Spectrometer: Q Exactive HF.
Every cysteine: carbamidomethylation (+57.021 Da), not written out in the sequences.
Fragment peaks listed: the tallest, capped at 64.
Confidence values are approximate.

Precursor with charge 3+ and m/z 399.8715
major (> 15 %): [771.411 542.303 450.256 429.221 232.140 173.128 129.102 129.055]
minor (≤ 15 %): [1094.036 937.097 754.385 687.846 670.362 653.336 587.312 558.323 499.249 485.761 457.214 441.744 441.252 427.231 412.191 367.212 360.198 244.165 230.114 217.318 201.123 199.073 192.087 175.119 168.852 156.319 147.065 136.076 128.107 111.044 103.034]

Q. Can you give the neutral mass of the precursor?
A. M = (m/z − 1.00728) × 3 = 1196.593 Da.

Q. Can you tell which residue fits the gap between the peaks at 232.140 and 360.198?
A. The residue matching the gap of 128.058 is glutamine (Q), residue mass 128.059.

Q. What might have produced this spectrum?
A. SLKTQLS(+79.97)QGR
ID confidence: 0.99

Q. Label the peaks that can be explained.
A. {"173.128": "a2", "175.119": "y1", "201.123": "b2", "230.114": "internal TQ", "232.140": "y2", "360.198": "y3", "367.212": "precursor-H3PO4 3+", "429.221": "y4-H3PO4", "450.256": "y8-H3PO4 2+", "499.249": "y8 2+", "542.303": "y5-H3PO4", "558.323": "b5", "670.362": "y6-H3PO4", "771.411": "y7-H3PO4"}

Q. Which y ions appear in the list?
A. y1, y2, y3 and y8.

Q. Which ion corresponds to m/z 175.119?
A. The peak at m/z 175.119 comes from y1, that is, the last residue (R), charge 1+.

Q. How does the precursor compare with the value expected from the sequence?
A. The calculated m/z is 399.8711, so the error is +1.0 ppm.

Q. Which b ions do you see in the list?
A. b2 and b5.